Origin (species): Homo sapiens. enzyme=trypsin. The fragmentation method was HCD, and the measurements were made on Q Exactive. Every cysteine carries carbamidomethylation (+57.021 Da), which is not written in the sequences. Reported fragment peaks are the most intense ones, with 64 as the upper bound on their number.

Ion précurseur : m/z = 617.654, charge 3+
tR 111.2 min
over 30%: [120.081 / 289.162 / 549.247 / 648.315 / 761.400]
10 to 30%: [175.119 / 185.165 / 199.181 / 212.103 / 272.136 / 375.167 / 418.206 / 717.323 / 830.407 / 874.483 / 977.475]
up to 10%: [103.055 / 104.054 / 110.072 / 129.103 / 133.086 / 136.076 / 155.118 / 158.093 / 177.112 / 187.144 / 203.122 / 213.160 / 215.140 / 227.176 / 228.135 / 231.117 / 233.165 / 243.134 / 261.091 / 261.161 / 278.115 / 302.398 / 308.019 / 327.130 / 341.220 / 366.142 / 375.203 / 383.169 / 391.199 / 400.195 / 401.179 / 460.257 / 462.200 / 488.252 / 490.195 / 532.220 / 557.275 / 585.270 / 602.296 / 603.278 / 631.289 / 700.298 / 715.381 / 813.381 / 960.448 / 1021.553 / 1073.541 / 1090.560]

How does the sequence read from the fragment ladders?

Converting the precursor at m/z 617.654 (3+) to neutral mass gives 1849.940 Da.

y ladder, read from the C-terminal end, beginning with water plus a proton (19.018):
y1 175.119: +156.101 = R
y2 289.162: +114.043 = N
y3 418.206: +129.044 = E
y4 549.247: +131.041 = M
y5 648.315: +99.068 = V
y6 761.400: +113.085 = L/I
y7 874.483: +113.083 = L/I
y8 1021.553: +147.070 = F
The last y ion falls 829.39 short of MH+, which corresponds to a gap of unknown composition

b series, N-terminal end first, starting from the mass of a proton (1.007):
b 327.130: +326.123 = maybe Y + Y
b 490.195: +163.065 = Y
b 603.278: +113.083 = L/I
b 717.323: +114.045 = N
b 830.407: +113.084 = L/I
b 977.475: +147.068 = F
b 1090.560: +113.085 = L/I

That gives [326.123]YLNLFLLVMENR; these steps do not settle the rest. Read L as L or I.

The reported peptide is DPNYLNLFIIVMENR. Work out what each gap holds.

DPN weighs 326.123, for the gap of 326.123.
Its calculated mass is 1849.940 Da, and the precursor gives 1849.940.

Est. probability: 99%
Marked peaks: 104.054 imm(M); 120.081 imm(F); 136.076 imm(Y); 158.093 y1-NH3+; 175.119 y1+; 185.165 int. IV-CO; 199.181 int. II-CO; 203.122 int. VM-CO; 212.103 int. PN; 213.160 int. IV; 227.176 int. II; 228.135 int. LN; 231.117 int. VM; 233.165 int. LF-CO; 261.091 int. ME; 261.161 int. LF; 272.136 y2-NH3+; 278.115 int. NY; 289.162 y2+; 327.130 b3+; 341.220 int. LNL; 375.167 int. PNY; 375.203 int. NLF; 391.199 int. NYL; 400.195 y3-H2O+; 401.179 y3-NH3+; 418.206 y3+; 462.200 a4+; 488.252 int. PNYL; 490.195 b4+; 532.220 y4-NH3+; 549.247 y4+; 585.270 b5-H2O+; 602.296 int. PNYLN; 603.278 b5+; 631.289 y5-NH3+; 648.315 y5+; 700.298 b6-NH3+; 715.381 int. PNYLNL; 717.323 b6+; 761.400 y6+; 813.381 b7-NH3+; 830.407 b7+; 874.483 y7+; 960.448 b8-NH3+; 977.475 b8+; 1021.553 y8+; 1073.541 b9-NH3+; 1090.560 b9+